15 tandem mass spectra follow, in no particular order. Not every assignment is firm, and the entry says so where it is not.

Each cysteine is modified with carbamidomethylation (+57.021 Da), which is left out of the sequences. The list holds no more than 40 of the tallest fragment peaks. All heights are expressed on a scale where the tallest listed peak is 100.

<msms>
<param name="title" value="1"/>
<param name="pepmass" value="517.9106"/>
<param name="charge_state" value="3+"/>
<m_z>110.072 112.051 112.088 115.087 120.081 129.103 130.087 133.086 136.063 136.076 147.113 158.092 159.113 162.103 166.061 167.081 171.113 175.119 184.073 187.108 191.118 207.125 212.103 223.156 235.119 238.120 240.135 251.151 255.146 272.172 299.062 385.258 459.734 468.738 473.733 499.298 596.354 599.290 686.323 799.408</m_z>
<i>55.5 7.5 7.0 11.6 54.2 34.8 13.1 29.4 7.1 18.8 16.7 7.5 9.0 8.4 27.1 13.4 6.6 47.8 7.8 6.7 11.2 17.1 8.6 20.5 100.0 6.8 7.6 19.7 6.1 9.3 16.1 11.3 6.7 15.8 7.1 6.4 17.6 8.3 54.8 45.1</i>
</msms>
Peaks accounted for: 175.119 [y1 +R], 385.258 [y3 +PL], 499.298 [y4 +N], 596.354 [y5 +P], 158.092 [y1-NH3], 599.290 [b6-H3PO4], 191.118 [a2], 112.088 [imm(R-NH3)], 120.081 [imm(F)]
Match: AFDVS(+79.97)PASTPNPLR
Confidence: moderate
Other contenders: AFDVSPAST(+79.97)PNPLR (very low); AFDVSPAS(+79.97)TPNPLR (very low)
Organism: Neurospora crassa

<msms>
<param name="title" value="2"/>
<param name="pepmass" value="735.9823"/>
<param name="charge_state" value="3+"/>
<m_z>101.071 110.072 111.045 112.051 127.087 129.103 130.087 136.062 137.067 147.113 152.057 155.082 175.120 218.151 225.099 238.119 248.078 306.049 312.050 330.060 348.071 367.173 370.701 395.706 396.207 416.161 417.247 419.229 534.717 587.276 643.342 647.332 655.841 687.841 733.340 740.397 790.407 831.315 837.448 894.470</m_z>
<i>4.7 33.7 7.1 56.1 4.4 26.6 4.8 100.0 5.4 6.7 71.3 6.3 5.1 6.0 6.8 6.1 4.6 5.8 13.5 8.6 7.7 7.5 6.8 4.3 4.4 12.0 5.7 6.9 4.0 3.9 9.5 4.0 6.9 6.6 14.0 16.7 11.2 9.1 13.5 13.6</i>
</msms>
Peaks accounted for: 147.113 [y1 +K], 218.151 [y2 +A], 417.247 [y4 +AQ], 643.342 [y6 +PE], 740.397 [y7 +P], 370.701 [y7++], 837.448 [y8 +P], 419.229 [y8++], 894.470 [y9 +G], 225.099 [b2 +HS], 129.103 [y1-H2O], 130.087 [y1-NH3], 831.315 [b7-H3PO4], 416.161 [b7-H3PO4++], 101.071 [imm(Q)], 110.072 [imm(H)]
Match: HSERS(+79.97)AT(+79.97)PGTQGPPPEAQAK
Confidence: moderate
Other contenders: HS(+79.97)ERSAT(+79.97)PGTQGPPPEAQAK (very low)
Organism: Neurospora crassa

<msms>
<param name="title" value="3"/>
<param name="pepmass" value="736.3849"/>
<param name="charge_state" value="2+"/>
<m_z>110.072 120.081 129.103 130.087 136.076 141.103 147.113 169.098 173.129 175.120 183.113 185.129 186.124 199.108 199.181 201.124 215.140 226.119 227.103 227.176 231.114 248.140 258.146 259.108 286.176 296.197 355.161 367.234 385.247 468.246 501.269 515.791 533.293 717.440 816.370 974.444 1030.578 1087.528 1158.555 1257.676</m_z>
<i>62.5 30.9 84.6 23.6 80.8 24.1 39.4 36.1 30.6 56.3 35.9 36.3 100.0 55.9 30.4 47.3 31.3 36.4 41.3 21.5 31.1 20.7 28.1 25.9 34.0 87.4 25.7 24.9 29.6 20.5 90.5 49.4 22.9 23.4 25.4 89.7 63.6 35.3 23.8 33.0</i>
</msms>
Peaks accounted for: 147.113 [y1 +K], 468.246 [y4 +SSF], 816.370 [y8], 974.444 [y10 +GT], 1087.528 [y11 +L], 1158.555 [y12 +A], 201.124 [b2 +VT], 385.247 [b4 +IA], 129.103 [y1-H2O], 130.087 [y1-NH3], 183.113 [b2-H2O], 296.197 [b3-H2O], 367.234 [b4-H2O], 173.129 [a2], 286.176 [TIA internal], 120.081 [imm(F)]
Match: VTIALGTSSSSSSFK
Confidence: very high
Other contenders: none found
Molecular formula: C63H106N16O24
Monoisotopic mass: 1470.7566 Da
Organism: Neurospora crassa

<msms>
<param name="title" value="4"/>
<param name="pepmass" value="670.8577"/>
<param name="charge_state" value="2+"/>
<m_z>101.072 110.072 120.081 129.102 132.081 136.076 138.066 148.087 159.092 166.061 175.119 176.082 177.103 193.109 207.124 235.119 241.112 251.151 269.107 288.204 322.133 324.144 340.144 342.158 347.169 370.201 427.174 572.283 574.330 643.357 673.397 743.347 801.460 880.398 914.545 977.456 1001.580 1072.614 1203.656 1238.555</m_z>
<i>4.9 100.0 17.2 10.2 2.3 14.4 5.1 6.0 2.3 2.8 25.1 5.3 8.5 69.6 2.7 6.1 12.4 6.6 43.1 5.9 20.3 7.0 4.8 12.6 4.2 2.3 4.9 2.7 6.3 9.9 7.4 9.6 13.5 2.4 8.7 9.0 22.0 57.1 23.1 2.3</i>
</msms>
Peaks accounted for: 175.119 [y1 +R], 288.204 [y2 +I], 574.330 [y5 +GQT], 673.397 [y6 +V], 801.460 [y7 +Q], 914.545 [y8 +L], 1001.580 [y9 +S], 1072.614 [y10 +A], 1203.656 [y11 +M], 269.107 [b2 +HM], 340.144 [b3 +A], 427.174 [b4 +S], 322.133 [b3-H2O], 241.112 [a2], 101.072 [imm(Q)], 110.072 [imm(H)]
Match: HMASLQVGQTIR
Confidence: very high
Other contenders: none found
Molecular formula: C56H97N19O17S
Monoisotopic mass: 1339.7031 Da
Organism: Neurospora crassa

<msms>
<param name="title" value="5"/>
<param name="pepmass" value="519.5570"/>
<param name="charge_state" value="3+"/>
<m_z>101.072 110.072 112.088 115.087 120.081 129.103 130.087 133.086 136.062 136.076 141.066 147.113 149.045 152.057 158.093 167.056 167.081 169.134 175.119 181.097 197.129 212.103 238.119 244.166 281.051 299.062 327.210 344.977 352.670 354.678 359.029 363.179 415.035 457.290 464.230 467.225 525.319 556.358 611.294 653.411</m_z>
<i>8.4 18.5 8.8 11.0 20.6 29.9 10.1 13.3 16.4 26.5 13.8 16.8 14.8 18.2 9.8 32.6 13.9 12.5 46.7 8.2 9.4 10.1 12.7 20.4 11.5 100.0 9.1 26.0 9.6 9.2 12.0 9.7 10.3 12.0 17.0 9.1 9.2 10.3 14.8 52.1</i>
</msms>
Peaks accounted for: 175.119 [y1 +R], 363.179 [y3 +GM], 464.230 [y4 +T], 611.294 [y5 +F], 354.678 [y6++ +P], 158.093 [y1-NH3], 141.066 [b2-H3PO4], 238.119 [b3-H3PO4], 212.103 [GGP internal], 101.072 [imm(Q)], 112.088 [imm(R-NH3)], 120.081 [imm(F)]
Match: GT(+79.97)PPQSSGGPFTGMR
Confidence: moderate
Other contenders: GTPPQSS(+79.97)GGPFTGMR (very low); GTPPQS(+79.97)SGGPFTGMR (very low)
Organism: Neurospora crassa

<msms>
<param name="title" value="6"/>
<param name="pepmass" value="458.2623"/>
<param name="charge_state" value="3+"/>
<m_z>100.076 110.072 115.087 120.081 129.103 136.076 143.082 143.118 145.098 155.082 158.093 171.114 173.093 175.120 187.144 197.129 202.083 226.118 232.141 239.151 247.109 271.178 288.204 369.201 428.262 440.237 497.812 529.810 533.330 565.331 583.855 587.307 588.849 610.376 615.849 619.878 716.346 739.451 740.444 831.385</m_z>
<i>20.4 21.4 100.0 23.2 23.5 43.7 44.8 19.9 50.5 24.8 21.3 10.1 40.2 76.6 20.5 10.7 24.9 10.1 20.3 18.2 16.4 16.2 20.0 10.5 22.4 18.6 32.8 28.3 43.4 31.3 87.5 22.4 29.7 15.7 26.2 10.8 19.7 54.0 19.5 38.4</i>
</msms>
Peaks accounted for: 175.120 [y1 +R], 288.204 [y2 +L], 529.810 [y9++], 565.331 [y10++ +A], 615.849 [y11++ +T], 143.082 [b2 +AA], 158.093 [y1-NH3], 271.178 [y2-NH3], 428.262 [y4-CH4SO], 739.451 [y7-CH4SO], 497.812 [y9-CH4SO++], 533.330 [y10-CH4SO++], 583.855 [y11-CH4SO++], 226.118 [b3-H2O], 115.087 [a2]
Match: AATAVRPITGM(+15.99)LR
Confidence: high
Other contenders: none found
Molecular formula: C58H105N19O17S
Monoisotopic mass: 1371.7657 Da
Organism: Neurospora crassa

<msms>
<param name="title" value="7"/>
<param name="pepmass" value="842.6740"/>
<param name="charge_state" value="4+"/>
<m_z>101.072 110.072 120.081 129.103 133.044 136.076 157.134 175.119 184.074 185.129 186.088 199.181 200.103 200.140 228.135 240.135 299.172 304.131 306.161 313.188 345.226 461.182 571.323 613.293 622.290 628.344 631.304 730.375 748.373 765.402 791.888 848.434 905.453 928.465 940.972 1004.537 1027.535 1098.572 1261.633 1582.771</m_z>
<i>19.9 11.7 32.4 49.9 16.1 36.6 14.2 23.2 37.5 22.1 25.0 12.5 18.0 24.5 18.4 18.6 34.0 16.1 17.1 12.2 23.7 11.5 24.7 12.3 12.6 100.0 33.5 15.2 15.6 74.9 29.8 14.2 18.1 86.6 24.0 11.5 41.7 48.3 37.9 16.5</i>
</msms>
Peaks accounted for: 175.119 [y1 +R], 345.226 [y3 +GL], 571.323 [y5 +PE], 628.344 [y6 +G], 765.402 [y7 +H], 928.465 [y8 +Y], 1027.535 [y9 +V], 1098.572 [y10 +A], 1261.633 [y11 +Y], 748.373 [y13++ +SF], 1582.771 [y14 +S], 791.888 [y14++], 848.434 [y15++ +I], 905.453 [y16++ +N], 940.972 [y17++ +A], 631.304 [b6], 730.375 [b7 +V], 306.161 [y6-NH3++], 240.135 [b2-H2O], 613.293 [b6-H2O], 622.290 [b12-H2O++], 157.134 [AL-CO internal], 185.129 [AL internal], 186.088 [AN internal], 200.103 [AQ internal], 200.140 [KA internal], 228.135 [NI internal], 299.172 [LAN internal], 313.188 [QAL internal], 461.182 [SNVC internal], 101.072 [imm(Q)], 110.072 [imm(H)], 120.081 [imm(F)], 133.044 [imm(C(cam))], 136.076 [imm(Y)]
Match: EKATSNVCTAQALLANISSFYAVYHGPEGLR
Confidence: very high
Other contenders: none found
Molecular formula: C148H231N41O47S
Monoisotopic mass: 3366.6667 Da
Organism: Neurospora crassa

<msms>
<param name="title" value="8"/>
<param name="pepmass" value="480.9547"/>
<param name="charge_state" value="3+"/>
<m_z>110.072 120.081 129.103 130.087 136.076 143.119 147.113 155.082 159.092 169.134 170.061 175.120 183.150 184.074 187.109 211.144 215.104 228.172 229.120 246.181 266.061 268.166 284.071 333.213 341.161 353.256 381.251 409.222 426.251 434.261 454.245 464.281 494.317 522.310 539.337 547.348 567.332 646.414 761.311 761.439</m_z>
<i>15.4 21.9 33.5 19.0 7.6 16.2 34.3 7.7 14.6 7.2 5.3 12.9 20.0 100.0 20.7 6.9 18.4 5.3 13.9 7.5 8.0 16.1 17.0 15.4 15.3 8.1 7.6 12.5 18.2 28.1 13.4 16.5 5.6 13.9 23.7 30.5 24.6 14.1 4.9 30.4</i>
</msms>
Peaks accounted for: 147.113 [y1 +K], 246.181 [y2 +V], 333.213 [y3 +S], 434.261 [y4 +T], 547.348 [y5 +L], 646.414 [y6 +V], 761.439 [y7 +D], 341.161 [b3 +WGP], 454.245 [b4 +L], 567.332 [b5 +L], 129.103 [y1-H2O], 130.087 [y1-NH3], 228.172 [y2-H2O], 426.251 [a4], 539.337 [a5], 268.166 [GPL internal], 381.251 [GPLL internal], 159.092 [imm(W)]
Match: WGPLLIDVLTSVK
Confidence: very high
Other contenders: none found
Molecular formula: C69H113N15O18
Monoisotopic mass: 1439.8388 Da
Organism: Neurospora crassa

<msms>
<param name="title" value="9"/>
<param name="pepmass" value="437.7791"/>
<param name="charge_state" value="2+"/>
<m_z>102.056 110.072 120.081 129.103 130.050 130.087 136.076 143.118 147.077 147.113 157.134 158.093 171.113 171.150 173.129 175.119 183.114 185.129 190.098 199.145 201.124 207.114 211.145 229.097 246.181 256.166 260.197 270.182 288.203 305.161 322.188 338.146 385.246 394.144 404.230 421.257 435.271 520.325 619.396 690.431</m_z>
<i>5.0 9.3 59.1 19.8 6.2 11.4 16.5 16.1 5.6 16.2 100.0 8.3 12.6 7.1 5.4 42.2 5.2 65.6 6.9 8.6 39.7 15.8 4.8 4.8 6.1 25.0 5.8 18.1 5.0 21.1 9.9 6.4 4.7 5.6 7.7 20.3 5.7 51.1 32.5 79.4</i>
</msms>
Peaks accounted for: 175.119 [y1 +R], 322.188 [y2 +F], 421.257 [y3 +V], 520.325 [y4 +V], 619.396 [y5 +V], 690.431 [y6 +A], 185.129 [b2 +AL], 256.166 [b3 +A], 158.093 [y1-NH3], 305.161 [y2-NH3], 404.230 [y3-NH3], 157.134 [a2], 143.118 [AV-CO internal], 171.113 [AV internal], 171.150 [VV-CO internal], 199.145 [VV internal], 270.182 [AVV internal], 120.081 [imm(F)]
Match: ALAVVVFR
Confidence: very high
Other contenders: none found
Molecular formula: C42H71N11O9
Monoisotopic mass: 873.5436 Da
Organism: Neurospora crassa

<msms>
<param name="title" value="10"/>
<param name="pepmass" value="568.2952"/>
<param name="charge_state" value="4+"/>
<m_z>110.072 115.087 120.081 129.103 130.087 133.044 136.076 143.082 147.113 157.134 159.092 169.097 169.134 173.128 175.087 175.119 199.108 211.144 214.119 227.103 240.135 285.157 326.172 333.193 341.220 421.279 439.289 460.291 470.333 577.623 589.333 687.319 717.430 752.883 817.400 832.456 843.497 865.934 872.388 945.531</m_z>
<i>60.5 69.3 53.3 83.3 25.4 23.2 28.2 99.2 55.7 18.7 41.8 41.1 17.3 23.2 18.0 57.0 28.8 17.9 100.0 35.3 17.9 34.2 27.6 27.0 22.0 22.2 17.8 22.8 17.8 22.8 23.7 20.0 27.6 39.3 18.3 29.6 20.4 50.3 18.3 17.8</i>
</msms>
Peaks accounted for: 175.119 [y1 +R], 460.291 [y4 +IAT], 589.333 [y5 +E], 717.430 [y6 +K], 832.456 [y7 +D], 945.531 [y8 +L], 752.883 [y13++], 817.400 [y14++ +E], 865.934 [y15++ +P], 577.623 [y15+++], 143.082 [b2 +AA], 214.119 [b3 +A], 285.157 [b4 +A], 115.087 [a2], 199.108 [PE-CO internal], 211.144 [LP internal], 227.103 [PE internal]
Match: AAAAAALPESNDDKLDKEIATR
Confidence: very high
Other contenders: none found
Molecular formula: C95H160N28O36
Monoisotopic mass: 2269.1550 Da
Organism: Neurospora crassa

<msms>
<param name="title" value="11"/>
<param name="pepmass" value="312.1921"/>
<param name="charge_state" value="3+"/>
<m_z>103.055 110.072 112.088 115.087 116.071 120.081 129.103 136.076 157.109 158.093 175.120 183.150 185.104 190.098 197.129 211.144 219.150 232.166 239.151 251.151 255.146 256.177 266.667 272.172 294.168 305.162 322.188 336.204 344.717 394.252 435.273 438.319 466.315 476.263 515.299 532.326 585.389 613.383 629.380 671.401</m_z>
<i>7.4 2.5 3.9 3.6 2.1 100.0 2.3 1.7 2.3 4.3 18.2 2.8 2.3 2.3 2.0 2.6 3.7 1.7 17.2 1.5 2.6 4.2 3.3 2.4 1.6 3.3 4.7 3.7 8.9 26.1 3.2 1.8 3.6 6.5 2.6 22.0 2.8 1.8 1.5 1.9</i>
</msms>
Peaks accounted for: 175.120 [y1 +R], 322.188 [y2 +F], 435.273 [y3 +L], 532.326 [y4 +P], 266.667 [y4++], 344.717 [y5++ +R], 394.252 [y6++ +V], 613.383 [b5], 157.109 [y1-H2O], 158.093 [y1-NH3], 305.162 [y2-NH3], 515.299 [y4-NH3], 671.401 [y5-NH3], 336.204 [y5-NH3++], 219.150 [a2], 585.389 [a5], 183.150 [PL-CO internal], 211.144 [PL internal], 256.177 [VR internal], 466.315 [VRPL internal], 112.088 [imm(R-NH3)], 120.081 [imm(F)]
Match: FVRPLFR
Confidence: very high
Other contenders: none found
Molecular formula: C46H71N13O8
Monoisotopic mass: 933.5549 Da
Organism: Neurospora crassa

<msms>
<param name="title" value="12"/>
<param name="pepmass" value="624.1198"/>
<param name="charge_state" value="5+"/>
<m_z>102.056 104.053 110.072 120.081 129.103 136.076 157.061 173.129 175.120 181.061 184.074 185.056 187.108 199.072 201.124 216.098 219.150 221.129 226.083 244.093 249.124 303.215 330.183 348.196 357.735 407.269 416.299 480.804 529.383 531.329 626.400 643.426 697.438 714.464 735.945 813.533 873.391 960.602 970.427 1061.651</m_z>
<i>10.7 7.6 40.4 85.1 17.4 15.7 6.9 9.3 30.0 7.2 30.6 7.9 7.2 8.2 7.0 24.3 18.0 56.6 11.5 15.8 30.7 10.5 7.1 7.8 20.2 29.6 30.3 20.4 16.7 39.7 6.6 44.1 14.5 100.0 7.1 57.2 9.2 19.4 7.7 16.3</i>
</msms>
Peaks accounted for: 175.120 [y1 +R], 303.215 [y2 +K], 416.299 [y3 +I], 529.383 [y4 +I], 643.426 [y5 +N], 714.464 [y6 +A], 357.735 [y6++], 813.533 [y7 +V], 407.269 [y7++], 960.602 [y8 +F], 480.804 [y8++], 1061.651 [y9 +T], 531.329 [y9++], 244.093 [b2 +NE], 626.400 [y5-NH3], 697.438 [y6-NH3], 226.083 [b2-H2O], 970.427 [b16-NH3++], 216.098 [a2], 173.129 [VT-CO internal], 201.124 [VT internal], 221.129 [TF-CO internal], 249.124 [TF internal], 102.056 [imm(E)], 104.053 [imm(M)], 110.072 [imm(H)], 120.081 [imm(F)]
Match: NELNHFDVDMHKFDDVVTFVANIIKR
Confidence: high
Other contenders: none found
Molecular formula: C140H214N38O41S
Monoisotopic mass: 3115.5549 Da
Organism: Neurospora crassa

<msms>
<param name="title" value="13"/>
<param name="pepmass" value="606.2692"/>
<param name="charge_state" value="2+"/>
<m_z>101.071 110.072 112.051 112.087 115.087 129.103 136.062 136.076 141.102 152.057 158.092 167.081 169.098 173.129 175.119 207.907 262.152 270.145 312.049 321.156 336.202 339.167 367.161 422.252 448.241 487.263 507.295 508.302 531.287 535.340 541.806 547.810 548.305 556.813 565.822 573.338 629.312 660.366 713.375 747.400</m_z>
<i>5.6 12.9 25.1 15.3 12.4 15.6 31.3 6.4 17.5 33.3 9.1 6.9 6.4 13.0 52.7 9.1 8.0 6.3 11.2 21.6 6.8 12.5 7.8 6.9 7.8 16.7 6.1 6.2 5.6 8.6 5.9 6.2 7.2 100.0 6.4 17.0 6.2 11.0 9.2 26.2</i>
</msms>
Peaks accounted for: 175.119 [y1 +R], 573.338 [y5], 660.366 [y6 +S], 747.400 [y7 +S], 158.092 [y1-NH3], 367.161 [b4-H3PO4], 101.071 [imm(Q)], 112.087 [imm(R-NH3)]
Match: (-17.03)-QSS(+79.97)VSSPTSIR
Confidence: low
Other contenders: (-17.03)-QS(+79.97)SVSSPTSIR (very low)
Organism: Neurospora crassa

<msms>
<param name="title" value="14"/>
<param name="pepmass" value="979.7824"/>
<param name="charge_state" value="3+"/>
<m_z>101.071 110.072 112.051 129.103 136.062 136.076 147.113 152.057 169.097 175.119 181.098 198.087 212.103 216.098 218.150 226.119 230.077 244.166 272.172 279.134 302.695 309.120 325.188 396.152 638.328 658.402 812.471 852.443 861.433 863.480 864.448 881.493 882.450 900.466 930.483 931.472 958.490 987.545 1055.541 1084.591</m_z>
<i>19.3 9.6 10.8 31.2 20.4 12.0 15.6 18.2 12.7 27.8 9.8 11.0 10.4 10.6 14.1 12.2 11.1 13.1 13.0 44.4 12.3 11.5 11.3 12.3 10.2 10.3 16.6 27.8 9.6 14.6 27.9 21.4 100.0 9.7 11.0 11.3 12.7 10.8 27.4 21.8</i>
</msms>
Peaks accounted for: 147.113 [y1 +K], 218.150 [y2 +A], 861.433 [y9], 958.490 [y10 +P], 1055.541 [y11 +P], 216.098 [b2 +QS], 129.103 [y1-H2O], 852.443 [y17-H3PO4++], 198.087 [b2-H2O], 101.071 [a1]
Match: QSQS(+79.97)IDGVQLRTPNPT(+79.97)PPPGLSSSDAK
Confidence: very low
Other contenders: QSQS(+79.97)IDGVQLRT(+79.97)PNPTPPPGLSSSDAK (very low); QSQSIDGVQLRT(+79.97)PNPT(+79.97)PPPGLSSSDAK (very low); QS(+79.97)QSIDGVQLRTPNPT(+79.97)PPPGLSSSDAK (very low)
Organism: Neurospora crassa

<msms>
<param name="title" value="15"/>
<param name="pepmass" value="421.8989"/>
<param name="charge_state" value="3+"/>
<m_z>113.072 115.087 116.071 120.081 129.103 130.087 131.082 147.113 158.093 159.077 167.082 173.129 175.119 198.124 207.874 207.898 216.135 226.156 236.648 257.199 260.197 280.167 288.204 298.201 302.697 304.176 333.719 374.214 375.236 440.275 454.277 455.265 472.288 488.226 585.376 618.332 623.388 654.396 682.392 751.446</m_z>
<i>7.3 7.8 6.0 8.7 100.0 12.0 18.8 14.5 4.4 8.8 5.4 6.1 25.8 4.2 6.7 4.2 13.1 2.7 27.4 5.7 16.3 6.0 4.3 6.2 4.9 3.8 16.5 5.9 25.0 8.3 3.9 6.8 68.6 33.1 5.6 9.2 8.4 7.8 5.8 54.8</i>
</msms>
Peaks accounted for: 175.119 [y1 +R], 288.204 [y2 +L], 375.236 [y3 +S], 472.288 [y4 +P], 236.648 [y4++], 585.376 [y5 +L], 159.077 [b2 +AS], 158.093 [y1-NH3], 454.277 [y4-H2O], 455.265 [y4-NH3], 654.396 [y6-H3PO4], 751.446 [y7-H3PO4], 440.275 [y8-H3PO4++], 131.082 [a2], 198.124 [SK-H2O internal], 216.135 [SK internal], 226.156 [KP internal], 257.199 [KK internal]
Match: ASKKPS(+79.97)LPSLR
Confidence: very high
Other contenders: none found
Molecular formula: C52H95N16O18P
Monoisotopic mass: 1262.6748 Da
Organism: Neurospora crassa

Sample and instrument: The origin of the sample is Neurospora crassa. The digestion used trypsin. Acquisition instrument: Q Exactive.